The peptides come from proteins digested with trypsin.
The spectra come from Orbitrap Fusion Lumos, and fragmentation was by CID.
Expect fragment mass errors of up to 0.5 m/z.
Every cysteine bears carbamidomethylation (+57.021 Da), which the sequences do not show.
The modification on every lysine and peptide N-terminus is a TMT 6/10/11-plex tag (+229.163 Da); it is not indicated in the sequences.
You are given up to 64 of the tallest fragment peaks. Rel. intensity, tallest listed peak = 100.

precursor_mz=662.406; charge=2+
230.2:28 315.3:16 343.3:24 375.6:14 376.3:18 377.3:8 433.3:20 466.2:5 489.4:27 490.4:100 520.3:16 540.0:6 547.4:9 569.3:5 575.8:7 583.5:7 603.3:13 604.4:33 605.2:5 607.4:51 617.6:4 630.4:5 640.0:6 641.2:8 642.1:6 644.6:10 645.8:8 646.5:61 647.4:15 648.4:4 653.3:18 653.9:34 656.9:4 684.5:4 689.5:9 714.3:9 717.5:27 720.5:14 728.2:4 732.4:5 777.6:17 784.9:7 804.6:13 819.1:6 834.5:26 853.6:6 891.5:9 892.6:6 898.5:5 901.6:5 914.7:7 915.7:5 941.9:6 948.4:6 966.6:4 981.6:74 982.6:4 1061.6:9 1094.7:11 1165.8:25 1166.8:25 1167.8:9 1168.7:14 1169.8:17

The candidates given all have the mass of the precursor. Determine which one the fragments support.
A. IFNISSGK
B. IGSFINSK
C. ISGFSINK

Option A: IFNISSGK.

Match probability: 0.99
Peaks accounted for: {"376.3": "y1", "433.3": "y2", "520.3": "y3", "607.4": "y4", "720.5": "y5", "834.5": "y6", "981.6": "y7", "343.3": "b1", "490.4": "b2", "604.4": "b3", "717.5": "b4", "804.6": "b5", "891.5": "b6", "948.4": "b7", "315.3": "a1", "689.5": "a4", "653.3": "p-H2O++", "605.2": "b3 M+1", "892.6": "b6 M+1", "982.6": "y7 M+1"}